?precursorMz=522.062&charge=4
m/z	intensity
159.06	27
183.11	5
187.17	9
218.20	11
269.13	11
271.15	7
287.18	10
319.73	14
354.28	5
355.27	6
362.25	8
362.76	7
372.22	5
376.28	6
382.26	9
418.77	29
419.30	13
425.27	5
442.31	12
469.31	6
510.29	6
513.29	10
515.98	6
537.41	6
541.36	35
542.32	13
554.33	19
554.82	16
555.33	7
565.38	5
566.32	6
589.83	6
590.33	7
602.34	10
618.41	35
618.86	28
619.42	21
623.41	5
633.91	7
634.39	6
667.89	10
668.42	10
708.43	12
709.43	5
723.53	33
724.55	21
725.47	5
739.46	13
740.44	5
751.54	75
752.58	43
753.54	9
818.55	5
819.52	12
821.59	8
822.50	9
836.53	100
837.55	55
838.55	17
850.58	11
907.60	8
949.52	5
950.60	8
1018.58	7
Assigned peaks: 218.20 = y2, 602.34 = y5, 739.46 = y6, 836.53 = y7, 418.77 = y7++, 949.52 = y8, 554.33 = y10++, 589.83 = y11++, 618.41 = y12++, 667.89 = y13++, 822.50 = y16++, 187.17 = b2, 442.31 = b4, 541.36 = b5, 319.73 = b6++, 751.54 = b7, 376.28 = b7++, 850.58 = b8, 907.60 = b9, 818.55 = y7-H2O, 819.52 = y7-NH3, 425.27 = b4-NH3, 159.06 = a2, 723.53 = a7, 542.32 = b5 13C, 740.44 = y6 13C, 752.58 = b7 13C, 837.55 = y7 13C
Call: SVVRVPLVGAGTIPHRVEAK
Reliability: 99%
Other candidates: -
Modified residues: none
Elemental formula: C93H161N29O25
Monoisotopic mass: 2084.2218 Da
Cleavages seen: 13 of 19
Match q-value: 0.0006
Order not fixed by the main ion series: S1-V2, V3-R4, G11-T12, R16-E18, A19-K20

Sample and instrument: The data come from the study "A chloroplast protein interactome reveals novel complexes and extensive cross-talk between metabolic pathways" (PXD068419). Organism(s): Chlamydomonas reinhardtii. Cryo-ground cells, digitonin solubilization, anti-FLAG magnetic bead pull-down with 3xFLAG peptide elution, short SDS-PAGE, in-gel trypsin digestion; nanoLC C18 30-min gradient, Orbitrap Fusion Lumos DDA positive mode, HCD ion-trap MS2. Experimental condition: material: cells; genotype: expressing Venus-3xFLAG-tagged chloroplast protein; treatment: anti-FLAG affinity purification; medium: TP medium, air bubbling, 150 umol photons m-2 s-1 light; extract: FLAG pull-down eluate, in-gel tryptic digest. Proteolysis was carried out with trypsin. Acquisition was done on Orbitrap Fusion Lumos. Fragment masses are of low resolution, good to about 0.5 m/z.